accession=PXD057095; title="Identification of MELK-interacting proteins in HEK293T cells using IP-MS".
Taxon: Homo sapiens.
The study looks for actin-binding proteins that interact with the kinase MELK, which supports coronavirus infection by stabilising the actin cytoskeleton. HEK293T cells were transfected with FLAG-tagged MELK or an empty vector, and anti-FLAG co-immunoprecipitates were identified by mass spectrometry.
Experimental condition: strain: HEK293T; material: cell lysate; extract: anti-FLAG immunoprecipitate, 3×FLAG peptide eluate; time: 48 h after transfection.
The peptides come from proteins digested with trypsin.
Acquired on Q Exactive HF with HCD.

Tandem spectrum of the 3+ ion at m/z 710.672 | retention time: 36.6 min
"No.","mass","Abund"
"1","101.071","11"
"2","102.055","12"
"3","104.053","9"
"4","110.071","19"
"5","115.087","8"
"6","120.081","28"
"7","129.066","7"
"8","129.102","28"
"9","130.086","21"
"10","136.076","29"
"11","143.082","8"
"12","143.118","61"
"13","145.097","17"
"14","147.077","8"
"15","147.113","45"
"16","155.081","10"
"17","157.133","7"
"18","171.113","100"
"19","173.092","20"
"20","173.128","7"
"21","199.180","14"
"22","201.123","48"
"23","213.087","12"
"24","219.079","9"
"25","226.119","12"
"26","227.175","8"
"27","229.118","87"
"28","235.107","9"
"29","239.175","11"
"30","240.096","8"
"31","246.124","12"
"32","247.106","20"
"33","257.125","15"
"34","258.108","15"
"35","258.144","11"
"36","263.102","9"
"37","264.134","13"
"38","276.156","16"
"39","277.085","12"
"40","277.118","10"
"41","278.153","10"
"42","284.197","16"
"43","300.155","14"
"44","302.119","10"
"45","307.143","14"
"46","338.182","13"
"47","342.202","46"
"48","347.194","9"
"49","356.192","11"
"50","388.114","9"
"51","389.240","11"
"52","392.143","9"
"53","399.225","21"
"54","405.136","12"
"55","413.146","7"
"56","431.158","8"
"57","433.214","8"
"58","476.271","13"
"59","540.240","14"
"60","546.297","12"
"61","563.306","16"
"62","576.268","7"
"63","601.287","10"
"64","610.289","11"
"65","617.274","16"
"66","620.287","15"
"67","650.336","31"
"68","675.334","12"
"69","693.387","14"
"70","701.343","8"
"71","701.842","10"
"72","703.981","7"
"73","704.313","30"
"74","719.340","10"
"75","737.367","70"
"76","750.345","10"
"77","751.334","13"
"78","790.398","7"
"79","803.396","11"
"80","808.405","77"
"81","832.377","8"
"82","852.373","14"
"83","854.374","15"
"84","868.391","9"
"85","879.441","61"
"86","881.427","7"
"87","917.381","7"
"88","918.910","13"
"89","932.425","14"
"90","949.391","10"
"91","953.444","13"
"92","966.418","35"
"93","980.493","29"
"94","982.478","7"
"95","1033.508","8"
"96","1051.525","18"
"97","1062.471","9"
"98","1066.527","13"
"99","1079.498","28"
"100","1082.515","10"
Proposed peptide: VALDFEQEM(ox)ATAASSSSLEK
Reliability: 0.99
Molecular formula: C89H144N22O36S; Monoisotopic mass: 2128.9834 Da; Measured neutral mass: 2128.994 Da
Assignments: 101.071 -> imm. Q, 102.055 -> imm. E, 104.053 -> imm. M, 115.087 -> int(AA-CO), 120.081 -> imm. F, 129.102 -> y1-H2O, 130.086 -> y1-NH3, 143.082 -> int(AA), 143.118 -> a2, 145.097 -> int(AT-CO), 147.113 -> y1, 155.081 -> int(AT-H2O), 171.113 -> b2, 173.092 -> int(AT), 173.128 -> int(SL-CO), 201.123 -> int(SL), 219.079 -> int(M(ox)A), 229.118 -> int(LD), 235.107 -> int(DF-CO), 240.096 -> int(EQ-H2O), 258.108 -> int(EQ), 258.144 -> y2-H2O, 263.102 -> int(DF), 276.156 -> y2, 277.085 -> int(EM(ox)), 277.118 -> int(FE), 284.197 -> b3, 300.155 -> int(ALD), 389.240 -> y3, 392.143 -> int(DFE), 399.225 -> b4, 476.271 -> y4, 546.297 -> b5, 563.306 -> y5, 650.336 -> y6, 675.334 -> b6, 737.367 -> y7, 790.398 -> y8-H2O, 803.396 -> b7, 808.405 -> y8, 879.441 -> y9, 980.493 -> y10, 1033.508 -> y11-H2O, 1051.525 -> y11